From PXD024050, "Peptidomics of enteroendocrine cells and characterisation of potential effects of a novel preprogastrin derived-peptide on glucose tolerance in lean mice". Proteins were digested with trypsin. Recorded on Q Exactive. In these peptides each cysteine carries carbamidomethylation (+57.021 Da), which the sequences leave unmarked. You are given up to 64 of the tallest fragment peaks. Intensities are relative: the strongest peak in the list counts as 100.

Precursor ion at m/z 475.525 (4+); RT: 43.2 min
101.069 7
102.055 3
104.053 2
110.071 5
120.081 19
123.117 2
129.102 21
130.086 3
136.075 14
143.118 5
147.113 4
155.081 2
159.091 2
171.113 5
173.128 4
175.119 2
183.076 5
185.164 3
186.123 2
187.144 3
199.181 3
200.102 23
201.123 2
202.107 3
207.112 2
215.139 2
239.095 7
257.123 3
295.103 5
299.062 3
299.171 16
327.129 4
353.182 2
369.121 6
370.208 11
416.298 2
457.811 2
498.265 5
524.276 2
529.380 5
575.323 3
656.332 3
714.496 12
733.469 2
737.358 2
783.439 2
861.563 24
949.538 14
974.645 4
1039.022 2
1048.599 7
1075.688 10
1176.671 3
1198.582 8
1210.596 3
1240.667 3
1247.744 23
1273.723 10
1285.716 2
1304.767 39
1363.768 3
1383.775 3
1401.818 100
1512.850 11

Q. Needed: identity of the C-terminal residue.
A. K = lysine.

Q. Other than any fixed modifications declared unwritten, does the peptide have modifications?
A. None.

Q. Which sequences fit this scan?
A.
* AQVAQPGGDTIFGKIIRK	99%

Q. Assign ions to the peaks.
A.
mz,ion
147.113,y1 +K
416.298,y3 +IR
529.380,y4 +I
714.496,y6 +GK
861.563,y7 +F
974.645,y8 +I
1075.688,y9 +T
1247.744,y11 +GD
1304.767,y12 +G
1401.818,y13 +P
200.102,b2 +AQ
299.171,b3 +V
370.208,b4 +A
498.265,b5 +Q
129.102,y1-H2O
130.086,y1-NH3
1512.850,y14-NH3
183.076,b2-NH3
353.182,b4-NH3
143.118,internal VA-CO
155.081,internal PG
171.113,internal VA
186.123,internal GK
187.144,internal TI-CO
215.139,internal TI
327.129,internal PGGD
101.069,Q immonium
120.081,F immonium

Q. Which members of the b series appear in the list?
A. b2, b3, b4 and b5.